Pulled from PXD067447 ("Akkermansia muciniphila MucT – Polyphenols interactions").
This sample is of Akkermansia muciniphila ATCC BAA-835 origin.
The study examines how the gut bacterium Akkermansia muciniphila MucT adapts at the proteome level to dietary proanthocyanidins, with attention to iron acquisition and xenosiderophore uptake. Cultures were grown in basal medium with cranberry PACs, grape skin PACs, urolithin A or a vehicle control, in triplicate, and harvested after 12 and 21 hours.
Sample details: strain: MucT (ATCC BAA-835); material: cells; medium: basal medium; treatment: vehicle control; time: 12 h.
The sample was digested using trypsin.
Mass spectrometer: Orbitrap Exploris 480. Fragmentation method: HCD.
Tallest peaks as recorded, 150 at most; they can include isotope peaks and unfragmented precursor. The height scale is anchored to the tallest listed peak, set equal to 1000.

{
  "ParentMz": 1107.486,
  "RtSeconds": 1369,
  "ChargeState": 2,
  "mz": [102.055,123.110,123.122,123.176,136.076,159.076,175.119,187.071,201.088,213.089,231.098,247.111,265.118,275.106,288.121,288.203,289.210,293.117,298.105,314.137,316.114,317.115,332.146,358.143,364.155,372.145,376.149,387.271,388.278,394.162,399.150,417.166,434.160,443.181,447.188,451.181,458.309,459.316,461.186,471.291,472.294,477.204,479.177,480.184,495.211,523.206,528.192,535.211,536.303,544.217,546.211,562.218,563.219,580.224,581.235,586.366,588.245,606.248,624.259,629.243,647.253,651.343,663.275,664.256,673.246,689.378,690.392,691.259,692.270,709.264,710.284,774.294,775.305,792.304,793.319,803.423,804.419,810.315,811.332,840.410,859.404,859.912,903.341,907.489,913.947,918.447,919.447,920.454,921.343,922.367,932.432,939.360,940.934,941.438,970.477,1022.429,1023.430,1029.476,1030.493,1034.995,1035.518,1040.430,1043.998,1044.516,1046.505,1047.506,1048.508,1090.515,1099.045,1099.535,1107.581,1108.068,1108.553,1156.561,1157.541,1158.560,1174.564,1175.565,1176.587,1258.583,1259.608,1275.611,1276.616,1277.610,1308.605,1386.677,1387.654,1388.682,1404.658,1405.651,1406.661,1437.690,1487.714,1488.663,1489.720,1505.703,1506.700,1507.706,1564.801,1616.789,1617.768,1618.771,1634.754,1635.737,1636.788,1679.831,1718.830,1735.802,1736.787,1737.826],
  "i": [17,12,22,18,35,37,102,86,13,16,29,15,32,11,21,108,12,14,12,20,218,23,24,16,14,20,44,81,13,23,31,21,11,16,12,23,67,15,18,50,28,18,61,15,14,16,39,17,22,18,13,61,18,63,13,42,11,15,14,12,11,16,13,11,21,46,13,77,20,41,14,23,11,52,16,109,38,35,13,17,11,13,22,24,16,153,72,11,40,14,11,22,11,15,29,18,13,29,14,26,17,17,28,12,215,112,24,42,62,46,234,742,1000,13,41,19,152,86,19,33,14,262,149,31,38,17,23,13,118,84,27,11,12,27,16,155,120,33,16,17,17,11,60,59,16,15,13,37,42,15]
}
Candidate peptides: {"DAEYTETETQQDNCQAVIR": "almost certain, 99%"}
Mods: none
Molecular formula: C89H140N26O38S
Calculated mass: 2212.9543 Da
Source protein: Lipoprotein (Amuc_0356, B2UMY9)
Residues: 132-150
Species: Akkermansia muciniphila
Residues whose order the peaks leave open: D1-A2
Labelled peaks:
  102.055 immonium E
  136.076 immonium Y
  159.076 a2
  175.119 y1
  187.071 b2
  201.088 internal AE
  213.089 internal TE-H2O
  231.098 internal TE
  265.118 internal YT
  288.121 a3
  288.203 y2
  289.210 y2 13C
  298.105 b3-H2O
  314.137 internal TET-H2O
  316.114 b3
  317.115 b3 13C
  332.146 internal TET
  376.149 internal EYT-H2O
  387.271 y3
  388.278 y3 13C
  394.162 internal EYT
  451.181 a4
  458.309 y4
  459.316 y4 13C
  461.186 internal TETE
  479.177 b4
  480.184 b4 13C
  495.211 internal YTET
  523.206 internal EYTE
  562.218 b5-H2O
  563.219 b5-H2O 13C
  580.224 b5
  586.366 y5
  689.378 y6
  691.259 b6-H2O
  709.264 b6
  792.304 b7-H2O
  803.423 y7
  804.419 y7 13C
  810.315 b7
  918.447 y8
  919.447 y8 13C
  920.454 y8 13C2
  921.343 b8-H2O
  939.360 b8
  940.934 y16-H2O++
  941.438 y16-H2O++ 13C
  1029.476 y9-NH3
  1046.505 y9
  1047.506 y9 13C
  1048.508 y9 13C2
  1156.561 y10-H2O
  1157.541 y10-NH3
  1174.564 y10
  1175.565 y10 13C
  1258.583 y11-NH3
  1275.611 y11
  1276.616 y11 13C
  1277.610 y11 13C2
  1404.658 y12
  1405.651 y12 13C
  1406.661 y12 13C2
  1488.663 y13-NH3
  1505.703 y13
  1506.700 y13 13C
  1507.706 y13 13C2
  1634.754 y14
  1735.802 y15